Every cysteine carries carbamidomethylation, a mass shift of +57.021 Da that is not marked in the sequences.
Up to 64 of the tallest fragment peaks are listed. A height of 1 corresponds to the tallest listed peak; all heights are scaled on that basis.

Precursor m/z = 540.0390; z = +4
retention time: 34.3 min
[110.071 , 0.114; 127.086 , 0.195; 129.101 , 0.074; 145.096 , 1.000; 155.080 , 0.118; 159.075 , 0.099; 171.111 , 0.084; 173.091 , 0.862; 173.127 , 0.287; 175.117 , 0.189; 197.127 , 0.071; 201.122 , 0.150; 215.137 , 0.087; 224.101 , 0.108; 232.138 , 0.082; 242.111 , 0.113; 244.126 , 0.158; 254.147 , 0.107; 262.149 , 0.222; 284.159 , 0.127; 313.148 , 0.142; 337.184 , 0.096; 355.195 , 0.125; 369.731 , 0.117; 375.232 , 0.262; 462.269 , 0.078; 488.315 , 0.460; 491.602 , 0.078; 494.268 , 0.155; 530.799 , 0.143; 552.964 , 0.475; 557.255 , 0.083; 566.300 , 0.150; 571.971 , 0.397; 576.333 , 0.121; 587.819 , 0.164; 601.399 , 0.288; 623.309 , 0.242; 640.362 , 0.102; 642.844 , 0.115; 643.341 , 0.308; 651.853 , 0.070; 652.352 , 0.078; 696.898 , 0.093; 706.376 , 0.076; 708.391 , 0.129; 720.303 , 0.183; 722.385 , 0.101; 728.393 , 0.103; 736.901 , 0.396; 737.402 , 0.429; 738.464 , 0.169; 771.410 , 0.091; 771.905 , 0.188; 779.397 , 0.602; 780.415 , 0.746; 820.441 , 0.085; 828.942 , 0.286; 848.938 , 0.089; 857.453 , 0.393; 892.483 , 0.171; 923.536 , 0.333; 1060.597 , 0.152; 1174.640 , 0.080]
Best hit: TAASLGPSGLQNHGQHLILSR 99%
Modifications: none; Formula: C92H153N31O29; Theoretical neutral mass: 2156.1450 Da; Precursor mass error: -8.4 ppm; Matched intensity: 76%; Protein's organism: Homo sapiens; Neutral mass: 2156.127 Da
Fragment matches: 145.096 -> a2 | 173.091 -> b2 | 780.415 -> y14^2+ | 552.964 -> y15^3+ | 488.315 -> y4 | 737.402 -> y13^2+ isotope | 571.971 -> y16^3+ | 736.901 -> y13^2+ | 857.453 -> y16^2+ | 923.536 -> y8 | 643.341 -> y11-17^2+ | 601.399 -> y5 | 173.127 -> int SL-28 | 828.942 -> y15^2+ | 375.232 -> y3 | 262.149 -> y2 | 175.117 -> y1 | 771.905 -> y14-17^2+ | 587.819 -> y10^2+ | 244.126 -> b3 | 1060.597 -> y9 | 201.122 -> int SL | 530.799 -> y9^2+ | 313.148 -> b4-18 | 708.391 -> y12^2+ | 355.195 -> int SLGP | 155.080 -> b2-18 | 369.731 -> y6^2+ | 642.844 -> y11-18^2+ | 110.071 -> immonium H | 242.111 -> int GPS | 224.101 -> int GPS-18 | 728.393 -> y13-17^2+ | 159.075 -> int AS | 771.410 -> y14-18^2+ | 848.938 -> y16-17^2+ | 171.111 -> int LG | 1174.640 -> y10 | 462.269 -> y8^2+ | 652.352 -> y11^2+ isotope | 491.602 -> y13^3+ | 651.853 -> y11^2+

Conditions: The biological source of the sample is Homo sapiens. Precursor fragmentation: HCD.